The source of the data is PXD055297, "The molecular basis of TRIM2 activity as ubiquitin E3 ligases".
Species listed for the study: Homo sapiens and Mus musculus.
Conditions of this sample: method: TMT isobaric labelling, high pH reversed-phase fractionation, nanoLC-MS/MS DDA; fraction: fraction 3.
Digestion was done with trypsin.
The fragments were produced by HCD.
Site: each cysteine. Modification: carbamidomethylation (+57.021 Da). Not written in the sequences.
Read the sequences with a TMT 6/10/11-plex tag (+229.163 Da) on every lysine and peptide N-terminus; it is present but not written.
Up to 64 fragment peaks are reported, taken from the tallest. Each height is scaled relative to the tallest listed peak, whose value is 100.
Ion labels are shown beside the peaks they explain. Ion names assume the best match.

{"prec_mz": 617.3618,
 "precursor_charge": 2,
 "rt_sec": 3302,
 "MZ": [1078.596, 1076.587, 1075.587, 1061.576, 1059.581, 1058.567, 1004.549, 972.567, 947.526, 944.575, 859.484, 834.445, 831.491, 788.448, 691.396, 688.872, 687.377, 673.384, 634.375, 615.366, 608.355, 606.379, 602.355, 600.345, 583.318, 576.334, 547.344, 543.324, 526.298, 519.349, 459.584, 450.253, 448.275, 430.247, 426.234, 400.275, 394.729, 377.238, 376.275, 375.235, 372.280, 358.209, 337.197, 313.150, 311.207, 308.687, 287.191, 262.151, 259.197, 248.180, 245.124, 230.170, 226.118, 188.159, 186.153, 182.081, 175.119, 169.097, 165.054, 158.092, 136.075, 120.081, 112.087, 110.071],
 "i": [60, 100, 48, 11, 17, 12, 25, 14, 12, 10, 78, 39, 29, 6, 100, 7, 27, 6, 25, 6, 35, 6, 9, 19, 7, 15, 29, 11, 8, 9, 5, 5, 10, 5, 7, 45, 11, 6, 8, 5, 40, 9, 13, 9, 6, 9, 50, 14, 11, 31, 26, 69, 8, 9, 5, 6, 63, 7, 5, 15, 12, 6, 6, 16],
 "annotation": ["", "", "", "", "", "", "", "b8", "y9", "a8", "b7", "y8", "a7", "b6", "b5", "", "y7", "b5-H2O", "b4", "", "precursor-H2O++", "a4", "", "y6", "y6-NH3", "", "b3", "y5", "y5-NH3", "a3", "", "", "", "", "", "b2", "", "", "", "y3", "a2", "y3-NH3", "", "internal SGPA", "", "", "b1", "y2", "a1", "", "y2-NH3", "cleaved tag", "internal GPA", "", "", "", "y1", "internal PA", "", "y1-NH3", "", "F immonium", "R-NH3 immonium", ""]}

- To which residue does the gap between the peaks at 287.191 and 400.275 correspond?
  The two peaks differ by 113.084; this matches leucine or isoleucine (L/I), residue mass 113.084.

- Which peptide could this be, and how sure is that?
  {"GIFSGPAISR": "almost certain, 99%"}

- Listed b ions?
  b1, b2, b3, b4, b5, b6, b7 and b8.

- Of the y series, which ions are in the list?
  y1, y2, y3, y5, y6, y7, y8 and y9.

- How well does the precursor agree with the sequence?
  Theoretical m/z 617.3613; mass error +0.8 ppm.